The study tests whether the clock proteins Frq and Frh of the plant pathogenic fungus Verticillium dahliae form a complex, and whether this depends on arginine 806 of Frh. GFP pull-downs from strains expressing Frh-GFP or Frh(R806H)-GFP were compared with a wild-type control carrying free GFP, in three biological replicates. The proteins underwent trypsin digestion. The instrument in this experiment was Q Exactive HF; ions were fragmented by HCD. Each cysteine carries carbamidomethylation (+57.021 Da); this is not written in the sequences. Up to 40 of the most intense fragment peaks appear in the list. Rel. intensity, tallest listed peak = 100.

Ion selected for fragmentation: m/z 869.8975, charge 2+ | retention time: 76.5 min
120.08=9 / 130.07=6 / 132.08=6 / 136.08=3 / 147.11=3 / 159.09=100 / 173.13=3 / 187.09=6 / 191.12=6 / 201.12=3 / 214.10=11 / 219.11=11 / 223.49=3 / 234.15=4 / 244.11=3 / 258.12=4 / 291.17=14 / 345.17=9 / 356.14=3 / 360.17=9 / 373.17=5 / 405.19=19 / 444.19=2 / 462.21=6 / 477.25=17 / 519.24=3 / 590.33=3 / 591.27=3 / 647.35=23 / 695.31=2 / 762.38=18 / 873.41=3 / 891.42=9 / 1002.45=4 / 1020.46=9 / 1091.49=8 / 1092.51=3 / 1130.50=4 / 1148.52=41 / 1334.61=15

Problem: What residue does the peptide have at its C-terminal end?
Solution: Lysine, i.e. K.

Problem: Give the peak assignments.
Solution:
y1: 147.11
y2: 234.15
y3: 291.17
y4: 477.25
y5: 590.33
y6: 647.35
y7: 762.38
y8: 891.42
y9: 1020.46
y11: 1148.52
y12: 1334.61
b2: 219.11
b3: 405.19
b4: 591.27
y8-H2O: 873.41
y9-H2O: 1002.45
a2: 191.12
WG internal: 244.11
AW internal: 258.12
WW-CO internal: 345.17
WW internal: 373.17
WGAE internal: 444.19
imm F: 120.08
imm W: 159.09

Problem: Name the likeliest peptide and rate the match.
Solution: FAWWGAEEN[Deamidated]GLWGSK
Probability correct: 99%